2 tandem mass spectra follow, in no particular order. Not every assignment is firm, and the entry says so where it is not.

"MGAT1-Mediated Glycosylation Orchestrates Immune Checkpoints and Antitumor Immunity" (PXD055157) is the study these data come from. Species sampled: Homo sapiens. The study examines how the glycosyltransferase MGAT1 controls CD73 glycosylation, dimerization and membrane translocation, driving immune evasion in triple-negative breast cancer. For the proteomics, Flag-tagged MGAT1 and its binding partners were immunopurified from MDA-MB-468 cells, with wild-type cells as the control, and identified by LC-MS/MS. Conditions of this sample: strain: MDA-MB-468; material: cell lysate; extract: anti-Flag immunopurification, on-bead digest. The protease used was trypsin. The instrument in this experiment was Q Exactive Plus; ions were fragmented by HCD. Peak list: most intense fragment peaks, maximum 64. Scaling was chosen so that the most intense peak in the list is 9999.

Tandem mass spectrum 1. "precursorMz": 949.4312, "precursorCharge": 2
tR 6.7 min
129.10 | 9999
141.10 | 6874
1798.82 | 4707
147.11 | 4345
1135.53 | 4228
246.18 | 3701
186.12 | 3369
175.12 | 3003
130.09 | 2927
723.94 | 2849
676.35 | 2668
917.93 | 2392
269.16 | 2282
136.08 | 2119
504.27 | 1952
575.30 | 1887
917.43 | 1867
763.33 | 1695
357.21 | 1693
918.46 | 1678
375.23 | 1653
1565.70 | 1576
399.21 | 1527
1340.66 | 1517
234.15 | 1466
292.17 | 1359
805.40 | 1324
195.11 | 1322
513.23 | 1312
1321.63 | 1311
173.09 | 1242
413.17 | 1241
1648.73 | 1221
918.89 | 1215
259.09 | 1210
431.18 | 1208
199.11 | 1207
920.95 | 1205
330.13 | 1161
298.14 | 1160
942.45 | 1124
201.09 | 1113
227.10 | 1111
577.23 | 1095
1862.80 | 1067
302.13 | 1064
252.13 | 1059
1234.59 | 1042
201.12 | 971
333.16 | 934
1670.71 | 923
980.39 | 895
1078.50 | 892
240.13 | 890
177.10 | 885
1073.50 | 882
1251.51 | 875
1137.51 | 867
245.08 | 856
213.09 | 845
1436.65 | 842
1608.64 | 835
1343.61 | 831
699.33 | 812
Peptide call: [Carbamidomethyl]-KM[Oxidation]EDSVGC[Carbamidomethyl]LETAEEVK
Confidence in the match: 75%
Close rivals: K[Carbamidomethyl]M[Oxidation]EDSVGC[Carbamidomethyl]LETAEEVK 10%
Fragment annotation (best match): y1-18 at 129.10; y1 at 147.11; y10 at 1135.53; y2 at 246.18; b1 at 186.12; y1-17 at 130.09; y6 at 676.35; precursor-64^2+ iso1 at 917.93; b2-64 at 269.16; y4 at 504.27; y5 at 575.30; precursor-64^2+ at 917.43; b6 at 763.33; y3-18 at 357.21; y3 at 375.23; y14 at 1565.70; y7 at 805.40; b4-64 at 513.23; y12 at 1321.63; y15-64 at 1648.73; int EDSV at 431.18; int AEE at 330.13; b4 at 577.23; int DSV at 302.13; y11 at 1234.59; b2 at 333.16; b8 at 980.39; y9 at 1078.50; y13 at 1436.65; b6-64 at 699.33

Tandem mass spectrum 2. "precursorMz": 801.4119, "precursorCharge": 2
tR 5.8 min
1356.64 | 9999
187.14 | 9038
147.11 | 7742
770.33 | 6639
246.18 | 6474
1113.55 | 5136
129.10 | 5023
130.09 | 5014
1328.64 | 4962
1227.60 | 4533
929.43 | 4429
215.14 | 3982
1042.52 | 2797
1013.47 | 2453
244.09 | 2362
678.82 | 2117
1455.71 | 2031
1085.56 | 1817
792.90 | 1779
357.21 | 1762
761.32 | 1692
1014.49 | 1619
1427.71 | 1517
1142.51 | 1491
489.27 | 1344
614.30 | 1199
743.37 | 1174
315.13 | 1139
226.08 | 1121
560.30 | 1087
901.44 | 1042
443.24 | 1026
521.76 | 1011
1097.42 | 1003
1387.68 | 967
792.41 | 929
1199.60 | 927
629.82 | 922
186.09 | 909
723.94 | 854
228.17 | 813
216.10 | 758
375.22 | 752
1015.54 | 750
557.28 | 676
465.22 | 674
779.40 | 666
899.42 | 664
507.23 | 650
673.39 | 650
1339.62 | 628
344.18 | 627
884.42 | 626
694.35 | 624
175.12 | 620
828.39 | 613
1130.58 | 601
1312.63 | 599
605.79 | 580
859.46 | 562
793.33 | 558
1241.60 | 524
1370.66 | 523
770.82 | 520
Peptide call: TLENERGELANEVK
Confidence in the match: 99%
Close rivals: none close
Fragment annotation: b12 at 1356.64; a2 at 187.14; y1 at 147.11; y2 at 246.18; b10 at 1113.55; y1-18 at 129.10; y1-17 at 130.09; a12 at 1328.64; b11 at 1227.60; b8 at 929.43; b2 at 215.14; b9 at 1042.52; int EN at 244.09; b12^2+ at 678.82; b13 at 1455.71; a10 at 1085.56; precursor-17^2+ at 792.90; y3-18 at 357.21; a13 at 1427.71; y4 at 489.27; b11^2+ at 614.30; b6 at 743.37; int ANE at 315.13; int EN-18 at 226.08; y5 at 560.30; a8 at 901.44; b9^2+ at 521.76; y12 at 1387.68; precursor-18^2+ at 792.41; a11 at 1199.60; y11^2+ at 629.82; int AN at 186.09; y2-18 at 228.17; int EN-28 at 216.10; y3 at 375.22; b10^2+ at 557.28; b8^2+ at 465.22; y6 at 673.39; b12-17 at 1339.62; b3 at 344.18; y12^2+ at 694.35; b11-17^2+ at 605.79; y8 at 859.46; y12-17 at 1370.66